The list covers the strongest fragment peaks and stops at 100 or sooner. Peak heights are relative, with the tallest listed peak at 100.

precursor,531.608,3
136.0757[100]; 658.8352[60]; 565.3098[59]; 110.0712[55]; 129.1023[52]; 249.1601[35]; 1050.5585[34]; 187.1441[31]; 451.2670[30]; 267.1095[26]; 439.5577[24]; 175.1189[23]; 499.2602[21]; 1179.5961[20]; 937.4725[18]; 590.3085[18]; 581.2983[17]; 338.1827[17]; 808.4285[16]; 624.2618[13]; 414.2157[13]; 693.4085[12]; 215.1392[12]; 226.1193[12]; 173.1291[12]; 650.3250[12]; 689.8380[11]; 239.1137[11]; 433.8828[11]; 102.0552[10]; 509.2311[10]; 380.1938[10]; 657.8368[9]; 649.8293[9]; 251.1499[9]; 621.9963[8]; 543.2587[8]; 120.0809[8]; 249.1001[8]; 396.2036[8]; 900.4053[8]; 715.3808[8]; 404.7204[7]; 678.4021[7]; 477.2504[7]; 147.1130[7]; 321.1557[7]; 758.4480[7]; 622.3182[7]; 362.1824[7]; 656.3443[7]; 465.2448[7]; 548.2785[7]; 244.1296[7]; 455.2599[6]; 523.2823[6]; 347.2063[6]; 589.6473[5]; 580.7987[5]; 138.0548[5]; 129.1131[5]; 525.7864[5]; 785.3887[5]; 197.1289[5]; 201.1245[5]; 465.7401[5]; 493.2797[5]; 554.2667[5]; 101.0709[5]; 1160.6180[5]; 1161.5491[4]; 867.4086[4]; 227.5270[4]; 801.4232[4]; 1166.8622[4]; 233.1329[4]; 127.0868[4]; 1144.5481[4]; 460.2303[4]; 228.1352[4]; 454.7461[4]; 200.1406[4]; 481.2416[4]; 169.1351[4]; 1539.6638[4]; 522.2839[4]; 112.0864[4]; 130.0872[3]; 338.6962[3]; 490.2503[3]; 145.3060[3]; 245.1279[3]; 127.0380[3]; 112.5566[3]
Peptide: YLHELEDKNLYR, probability 99%
Modifications: none; Chemical formula: C72H109N19O22; Backbone bonds with an ion: 11 of 11; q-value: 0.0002; Protein: Mitochondrial 15S rRNA processing factor CCM1 (CCM1, P48237)
Explained peaks:
- 136.0757: Y immonium
- 658.8352: y10(2+)
- 565.3098: y4
- 110.0712: H immonium
- 249.1601: a2
- 1050.5585: y8
- 451.2670: y3
- 267.1095: internal HE
- 439.5577: y10(3+)
- 175.1189: y1
- 1179.5961: y9
- 937.4725: y7
- 590.3085: y9(2+)
- 581.2983: y9-H2O(2+)
- 338.1827: y2
- 808.4285: y6
- 414.2157: b3
- 693.4085: y5
- 650.3250: y10-NH3(2+)
- 239.1137: internal HE-CO
- 102.0552: E immonium
- 380.1938: internal LHE
- 649.8293: y10-H2O(2+)
- 251.1499: internal LH
- 543.2587: b4
- 249.1001: internal HE-H2O
- 396.2036: b3-H2O
- 900.4053: b7
- 715.3808: y11(2+)
- 404.7204: y6(2+)
- 477.2504: y11(3+)
- 321.1557: y2-NH3
- 362.1824: internal LHE-H2O
- 656.3443: b5
- 548.2785: y4-NH3
- 244.1296: internal DK
- 347.2063: y5(2+)
- 129.1131: R immonium
- 525.7864: y8(2+)
- 785.3887: b6
- 493.2797: internal LHEL
- 460.2303: y7-H2O(2+)
- 228.1352: internal NL
- 200.1406: internal NL-CO
- 112.0864: R-NH3 immonium
- 338.6962: y5-NH3(2+)

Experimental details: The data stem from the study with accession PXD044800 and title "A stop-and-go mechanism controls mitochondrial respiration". Biological source: Saccharomyces cerevisiae. Experimental condition: material: mitochondria. Digestion: trypsin. The experiment used Orbitrap Exploris 480 as its mass spectrometer.